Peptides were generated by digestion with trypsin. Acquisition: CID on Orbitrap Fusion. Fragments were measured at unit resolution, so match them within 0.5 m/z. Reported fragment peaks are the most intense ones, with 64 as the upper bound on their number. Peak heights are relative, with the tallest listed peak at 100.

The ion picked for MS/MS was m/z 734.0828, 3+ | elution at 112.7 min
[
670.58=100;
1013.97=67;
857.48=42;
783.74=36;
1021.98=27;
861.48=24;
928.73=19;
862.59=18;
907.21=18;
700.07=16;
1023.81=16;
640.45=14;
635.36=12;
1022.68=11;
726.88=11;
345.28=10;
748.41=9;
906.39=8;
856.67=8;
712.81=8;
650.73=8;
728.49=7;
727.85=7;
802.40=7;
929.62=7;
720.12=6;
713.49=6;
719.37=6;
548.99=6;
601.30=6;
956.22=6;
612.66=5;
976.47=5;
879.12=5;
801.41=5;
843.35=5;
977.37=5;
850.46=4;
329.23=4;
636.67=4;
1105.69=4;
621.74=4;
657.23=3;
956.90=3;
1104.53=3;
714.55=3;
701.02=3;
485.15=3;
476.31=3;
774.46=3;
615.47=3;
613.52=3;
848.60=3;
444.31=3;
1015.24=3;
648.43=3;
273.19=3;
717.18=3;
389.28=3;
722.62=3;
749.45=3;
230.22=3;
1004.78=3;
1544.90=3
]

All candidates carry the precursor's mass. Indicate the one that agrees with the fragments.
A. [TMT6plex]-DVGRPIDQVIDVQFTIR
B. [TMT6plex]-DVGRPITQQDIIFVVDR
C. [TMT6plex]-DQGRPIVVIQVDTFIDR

B, i.e. [TMT6plex]-DVGRPITQQDIIFVVDR. Matches (b and y ions) = 12 for A, 23 for B and 5 for C.

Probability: 99%
Fragment ions: b10++ at 670.58, b16++ at 1013.97, b13++ at 857.48, b12++ at 783.74, y7 at 861.48, y16++ at 928.73, b4-NH3 at 640.45, y5 at 635.36, b11++ at 726.88, b1 at 345.28, y6 at 748.41, b14++ at 906.39, b8++ at 548.99, b15++ at 956.22, y8 at 976.47, y15++ at 879.12, b4++ at 329.23, b4 at 657.23, y9 at 1104.53, b12-H2O++ at 774.46, b2 at 444.31, y2-NH3 at 273.19, y3 at 389.28, y6 iso1 at 749.45